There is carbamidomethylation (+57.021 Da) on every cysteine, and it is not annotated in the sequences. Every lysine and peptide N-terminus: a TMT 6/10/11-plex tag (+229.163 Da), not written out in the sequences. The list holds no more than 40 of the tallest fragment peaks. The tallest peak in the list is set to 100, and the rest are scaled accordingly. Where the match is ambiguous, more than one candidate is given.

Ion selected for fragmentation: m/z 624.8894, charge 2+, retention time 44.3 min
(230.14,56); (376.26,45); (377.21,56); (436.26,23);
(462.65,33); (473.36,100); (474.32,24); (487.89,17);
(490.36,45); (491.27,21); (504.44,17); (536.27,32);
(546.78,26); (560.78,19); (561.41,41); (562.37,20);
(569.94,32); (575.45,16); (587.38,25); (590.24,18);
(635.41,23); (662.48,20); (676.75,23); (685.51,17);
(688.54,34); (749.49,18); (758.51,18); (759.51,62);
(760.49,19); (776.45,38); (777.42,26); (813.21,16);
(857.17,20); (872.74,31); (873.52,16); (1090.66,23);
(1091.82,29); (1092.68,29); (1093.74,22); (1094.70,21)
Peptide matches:
* FIATNPK [99%]
Modified residues: only the fixed ones; Chemical formula: C53[13C]8H99N11[15N]2O14; Matched intensity: 49%; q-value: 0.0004
Marked peaks:
y2	473.36
y5	759.51
b1	377.21
b2	490.36
y1	376.26
b3	561.41
b5	776.45
y4	688.54
y6	872.74
y3	587.38
y2 iso1	474.32
b4	662.48
b3 iso1	562.37
y5 iso1	760.49
b5-H2O	758.51

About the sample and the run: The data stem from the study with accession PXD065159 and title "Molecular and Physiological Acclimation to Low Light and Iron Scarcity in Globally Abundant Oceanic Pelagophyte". Taxon: Pelagomonas calceolata. Enzyme: trypsin. Spectra from LTQ Orbitrap Velos, fragmentation method CID. MS2 resolution: low (0.5 m/z tolerance).